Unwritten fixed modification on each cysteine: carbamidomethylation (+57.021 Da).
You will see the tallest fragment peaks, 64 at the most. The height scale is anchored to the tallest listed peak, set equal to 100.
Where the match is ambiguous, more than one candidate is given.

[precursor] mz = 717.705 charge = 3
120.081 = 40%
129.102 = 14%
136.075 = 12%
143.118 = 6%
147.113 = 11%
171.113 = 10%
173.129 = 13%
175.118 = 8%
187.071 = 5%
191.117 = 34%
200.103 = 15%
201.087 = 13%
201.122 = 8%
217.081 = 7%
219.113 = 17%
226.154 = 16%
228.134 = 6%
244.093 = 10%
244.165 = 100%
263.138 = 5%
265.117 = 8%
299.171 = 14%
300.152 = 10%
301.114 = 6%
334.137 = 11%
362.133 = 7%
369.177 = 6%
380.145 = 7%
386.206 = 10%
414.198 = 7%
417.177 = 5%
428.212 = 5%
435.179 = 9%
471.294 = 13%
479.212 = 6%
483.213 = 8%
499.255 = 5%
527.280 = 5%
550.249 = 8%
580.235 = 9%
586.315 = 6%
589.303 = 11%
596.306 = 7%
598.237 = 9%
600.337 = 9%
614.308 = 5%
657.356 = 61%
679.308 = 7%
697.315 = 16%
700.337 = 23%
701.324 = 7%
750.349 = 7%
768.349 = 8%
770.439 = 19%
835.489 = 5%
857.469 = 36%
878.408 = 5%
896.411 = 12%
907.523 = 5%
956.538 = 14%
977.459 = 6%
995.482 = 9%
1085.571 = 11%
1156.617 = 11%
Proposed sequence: AFDTYVAQVAEVSIGEGGIPK
Confidence in the match: 99%
Molecular formula: C97H151N23O32 | Matched intensity: 82% | Bond coverage: 15 of 20 | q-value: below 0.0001 | Stretches of unproven order: A1-F2, T4-V6, G17-I19
Ions assigned:
| m/z | ion |
|---|---|
| 147.11 | y1 |
| 244.17 | y2 |
| 471.29 | y5 |
| 600.34 | y6 |
| 657.36 | y7 |
| 770.44 | y8 |
| 857.47 | y9 |
| 956.54 | y10 |
| 1085.57 | y11 |
| 1156.62 | y12 |
| 219.11 | b2 |
| 334.14 | b3 |
| 697.32 | b6 |
| 768.35 | b7 |
| 896.41 | b8 |
| 995.48 | b9 |
| 129.10 | y1-H2O |
| 226.15 | y2-H2O |
| 417.18 | b4-H2O |
| 580.24 | b5-H2O |
| 679.31 | b6-H2O |
| 750.35 | b7-H2O |
| 878.41 | b8-H2O |
| 191.12 | a2 |
| 143.12 | int VA-CO |
| 171.11 | int VA |
| 173.13 | int SI-CO |
| 187.07 | int GE |
| 200.10 | int AQ |
| 201.09 | int AE |
| 201.12 | int SI |
| 217.08 | int DT |
| 228.13 | int QV |
| 244.09 | int GEG |
| 263.14 | int YV |
| 265.12 | int TY |
| 299.17 | int VAQ |
| 300.15 | int VAE |
| 301.11 | int GEGG |
| 362.13 | int DTY-H2O |
| 380.15 | int DTY |
| 428.21 | int QVAE |
| 479.21 | int DTYV |
| 120.08 | immonium F |
| 136.08 | immonium Y |

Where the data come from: Proteins were digested with trypsin. Which instrument and fragmentation? Q Exactive and HCD.